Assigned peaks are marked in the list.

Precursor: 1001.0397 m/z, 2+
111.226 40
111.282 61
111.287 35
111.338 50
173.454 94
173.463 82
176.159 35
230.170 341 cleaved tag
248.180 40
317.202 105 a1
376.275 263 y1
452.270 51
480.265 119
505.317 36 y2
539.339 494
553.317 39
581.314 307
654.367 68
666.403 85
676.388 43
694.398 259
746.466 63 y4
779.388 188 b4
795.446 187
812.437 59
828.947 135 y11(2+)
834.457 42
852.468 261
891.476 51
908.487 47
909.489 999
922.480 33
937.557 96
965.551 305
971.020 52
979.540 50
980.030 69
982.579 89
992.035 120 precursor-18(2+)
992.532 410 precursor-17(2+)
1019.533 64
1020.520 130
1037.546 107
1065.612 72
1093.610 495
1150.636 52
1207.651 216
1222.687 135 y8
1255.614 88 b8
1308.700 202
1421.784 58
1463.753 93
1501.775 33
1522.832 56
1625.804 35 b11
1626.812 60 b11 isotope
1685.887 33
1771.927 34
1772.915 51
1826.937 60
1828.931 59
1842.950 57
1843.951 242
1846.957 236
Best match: (tmt)-DRYDSFIELQEK(tmt)
Confidence: high
Lower-ranked matches: nothing close
Chemical formula: C84[13C]8H143N19[15N]2O28 | Precursor error: +1.4 ppm | Matched intensity: 23% | Protein: Phenylalanine--tRNA ligase beta subunit (FARSB, Q9NSD9) | Protein positions: 134-145 | Neutral mass: 2000.065 Da | Residues whose order the peaks leave open: R2-D4, S5-E8, L9-Q10

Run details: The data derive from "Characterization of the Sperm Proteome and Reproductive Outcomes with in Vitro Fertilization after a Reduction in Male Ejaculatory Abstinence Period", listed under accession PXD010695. Derived from Homo sapiens. Sample conditions: material: sperm from semen; clinical group: normal. Peptides were generated by digestion with trypsin. Precursors were fragmented using HCD; instrument: Orbitrap Fusion.